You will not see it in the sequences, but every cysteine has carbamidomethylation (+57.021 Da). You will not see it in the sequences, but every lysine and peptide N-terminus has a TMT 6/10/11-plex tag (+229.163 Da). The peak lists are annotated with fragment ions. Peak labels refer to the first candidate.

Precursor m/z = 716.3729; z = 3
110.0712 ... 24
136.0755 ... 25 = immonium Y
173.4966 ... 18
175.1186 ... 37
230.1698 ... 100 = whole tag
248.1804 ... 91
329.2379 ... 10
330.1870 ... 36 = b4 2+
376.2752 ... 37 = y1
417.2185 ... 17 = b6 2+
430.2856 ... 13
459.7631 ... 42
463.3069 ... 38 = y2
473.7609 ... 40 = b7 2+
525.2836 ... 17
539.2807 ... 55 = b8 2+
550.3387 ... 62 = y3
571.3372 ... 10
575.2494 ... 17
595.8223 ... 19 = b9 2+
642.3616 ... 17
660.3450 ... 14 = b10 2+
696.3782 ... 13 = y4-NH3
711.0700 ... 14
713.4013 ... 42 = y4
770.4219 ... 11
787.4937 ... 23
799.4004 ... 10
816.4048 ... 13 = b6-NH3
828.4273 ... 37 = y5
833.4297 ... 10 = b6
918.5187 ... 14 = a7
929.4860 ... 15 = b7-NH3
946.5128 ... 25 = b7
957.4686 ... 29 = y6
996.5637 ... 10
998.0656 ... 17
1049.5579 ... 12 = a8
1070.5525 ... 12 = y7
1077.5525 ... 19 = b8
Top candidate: GRTDSSLMLEDYSSK (confidence 0.99)
Mods: only the fixed ones
Calculated mass: 2146.0982 Da
Precursor error: -0.6 ppm
Explained intensity: 64%
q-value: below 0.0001
Precursor neutral mass: 2146.097 Da
Residues the ladder does not order: G1-D4

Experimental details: Organism(s): Sus scrofa domesticus. Protease for the digest: trypsin. Tandem mass spectra were obtained on Orbitrap Fusion by means of HCD fragmentation.